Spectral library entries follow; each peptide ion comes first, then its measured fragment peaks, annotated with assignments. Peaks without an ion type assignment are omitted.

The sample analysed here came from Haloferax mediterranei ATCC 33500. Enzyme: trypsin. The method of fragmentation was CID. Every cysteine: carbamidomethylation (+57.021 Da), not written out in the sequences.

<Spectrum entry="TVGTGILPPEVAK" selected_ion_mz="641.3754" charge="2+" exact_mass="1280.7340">
<mass_to_charge>70.064 72.080 74.058 102.054 129.102 159.076 173.129 195.113 199.108 201.123 218.147 227.100 240.134 258.142 317.210 329.178 341.181 359.190 398.204 416.204 462.273 501.296 511.288 529.296 541.311 622.345 623.350 624.372 632.362 632.868 753.448 866.526 923.553 1024.591 1081.624</mass_to_charge>
<I>7 9 10 18 12 14 100 9 4 85 5 9 6 6 6 7 12 5 17 4 4 3 12 5 10 3 5 32 20 23 43 6 20 8 27</I>
<label>"P immonium" "V immonium" "a1" "E immonium" "y1-H2O" "int(GT)" "a2" "int(PP)" "int(PE-CO)" "b2" "y2" "int(PE)" "b3-H2O" "b3" "y3" "int(GTGI)" "b4-H2O" "b4" "b5-H2O" "b5" "y9++" "a6" "b6-H2O" "b6" "y11++" "y6-H2O" "y6-NH3" "b7-H2O" "precursor-H2O++" "precursor-NH3++" "y7" "y8" "y9" "y10" "y11"</label>
</Spectrum>
Chance of being right: 99%

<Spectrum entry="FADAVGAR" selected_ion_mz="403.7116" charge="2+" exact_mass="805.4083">
<mass_to_charge>120.081 158.094 175.119 191.116 219.112 246.155 258.106 303.178 334.139 473.282 588.310 659.351</mass_to_charge>
<I>100 6 5 48 36 2 2 26 20 19 83 21</I>
<label>"F immonium" "y1-NH3" "y1" "a2" "b2" "y2" "int(ADA)" "y3" "b3" "y5" "y6" "y7"</label>
</Spectrum>
Chance of being right: 99%

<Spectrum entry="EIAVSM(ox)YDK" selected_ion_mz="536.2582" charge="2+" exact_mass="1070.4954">
<mass_to_charge>72.080 84.082 86.097 129.102 215.141 225.125 243.135 262.137 296.160 314.173 407.197 425.205 572.236 659.270 758.333 765.381 812.342 829.374</mass_to_charge>
<I>63 7 14 7 100 13 31 10 33 14 4 15 9 95 25 20 6 38</I>
<label>"V immonium" "K-NH3 immonium" "L/I immonium" "y1-H2O" "a2" "b2-H2O" "b2" "y2" "b3-H2O" "b3" "y3-H2O" "y3" "y4" "y5" "y6" "y7-CH4SO" "y7-NH3" "y7"</label>
</Spectrum>
Chance of being right: 99%